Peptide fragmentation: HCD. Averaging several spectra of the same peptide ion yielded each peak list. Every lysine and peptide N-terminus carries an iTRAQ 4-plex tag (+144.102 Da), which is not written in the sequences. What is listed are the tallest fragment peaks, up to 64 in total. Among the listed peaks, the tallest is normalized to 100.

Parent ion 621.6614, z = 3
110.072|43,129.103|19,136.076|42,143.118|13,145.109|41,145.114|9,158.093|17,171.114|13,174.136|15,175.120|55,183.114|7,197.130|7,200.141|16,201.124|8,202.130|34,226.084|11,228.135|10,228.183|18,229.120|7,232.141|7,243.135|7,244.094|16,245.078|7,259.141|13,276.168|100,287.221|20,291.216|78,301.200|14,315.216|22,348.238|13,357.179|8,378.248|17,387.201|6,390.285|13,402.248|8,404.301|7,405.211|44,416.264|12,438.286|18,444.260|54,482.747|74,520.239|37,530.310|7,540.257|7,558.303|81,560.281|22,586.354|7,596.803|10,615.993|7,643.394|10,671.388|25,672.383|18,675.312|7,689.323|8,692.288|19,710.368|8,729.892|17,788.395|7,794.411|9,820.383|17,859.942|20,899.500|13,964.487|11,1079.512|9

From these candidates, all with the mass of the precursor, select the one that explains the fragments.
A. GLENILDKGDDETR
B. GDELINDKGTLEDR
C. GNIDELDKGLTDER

A fits best.

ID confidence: almost certain
Annotation: y1 175.120, y2 276.168, y3 405.211, y4 520.239, y6 692.288, y7 964.487, y7^2 482.747, y8 1079.512, y8^2 540.257, y9^2 596.803, y11^2 710.368, b1 202.130, b2 315.216, b3 444.260, b4 558.303, b5 671.388, b7 899.500, b8^2 586.354, b10^2 672.383, b11^2 729.892, b12^2 794.411, y1-NH3 158.093, y2-NH3 259.141, y3-H2O 387.201, a1 174.136, a2 287.221, a3 416.264, a4 530.310, a5 643.394, parent-NH3^3 615.993, NI-CO internal 200.141, LD-CO internal 201.124, EN-H2O internal 226.084, NI internal 228.135, LD internal 229.120, LE internal 243.135, EN internal 244.094, DE internal 245.078, LEN internal 357.179, DKGD internal 560.281, tag ion 145.109